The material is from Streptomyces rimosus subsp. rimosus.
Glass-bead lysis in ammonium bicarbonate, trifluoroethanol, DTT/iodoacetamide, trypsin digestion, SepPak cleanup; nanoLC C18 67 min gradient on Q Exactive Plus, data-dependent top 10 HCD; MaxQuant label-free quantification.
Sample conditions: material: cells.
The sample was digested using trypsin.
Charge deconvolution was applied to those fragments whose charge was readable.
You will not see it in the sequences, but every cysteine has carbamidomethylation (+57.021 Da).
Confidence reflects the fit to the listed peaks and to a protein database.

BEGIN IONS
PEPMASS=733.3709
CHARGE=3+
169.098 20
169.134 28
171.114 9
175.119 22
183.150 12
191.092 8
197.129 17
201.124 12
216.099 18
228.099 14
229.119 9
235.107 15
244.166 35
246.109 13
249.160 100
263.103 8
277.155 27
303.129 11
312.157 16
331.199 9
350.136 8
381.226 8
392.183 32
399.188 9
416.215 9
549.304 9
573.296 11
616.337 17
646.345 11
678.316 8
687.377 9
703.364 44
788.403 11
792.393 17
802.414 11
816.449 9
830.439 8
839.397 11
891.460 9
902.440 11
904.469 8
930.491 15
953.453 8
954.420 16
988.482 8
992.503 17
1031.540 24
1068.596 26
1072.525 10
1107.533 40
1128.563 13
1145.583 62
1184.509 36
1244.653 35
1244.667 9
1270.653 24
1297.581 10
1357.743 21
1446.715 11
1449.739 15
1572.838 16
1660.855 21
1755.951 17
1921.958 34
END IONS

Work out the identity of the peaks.
y2 244.17 | y3 381.23 | y5 646.35 | y6 703.36 | y7 816.45 | y8 930.49 | y9 1031.54 | y10 1145.58 | y10²⁺ 573.30 | y11 1244.65 | y12 1357.74 | y14 1572.84 | y15²⁺ 830.44 | y17 1921.96 | b2 277.16 | b3 392.18 | y10-NH3 1128.56 | a2 249.16 | int IG 171.11 | int LD-CO 201.12 | int SQ 216.10 | int LD 229.12 | int FS 235.11 | int DF 263.10 | int SSQ 303.13 | int DFS 350.14 | int SSQL 416.22

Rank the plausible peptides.
YLDFSSQLVNTNIGHQHPK
Certainty: 99%

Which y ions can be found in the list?
y2, y3, y5, y6, y7, y8, y9, y10, y11, y12, y14, y15 and y17.

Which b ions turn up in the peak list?
b2 and b3.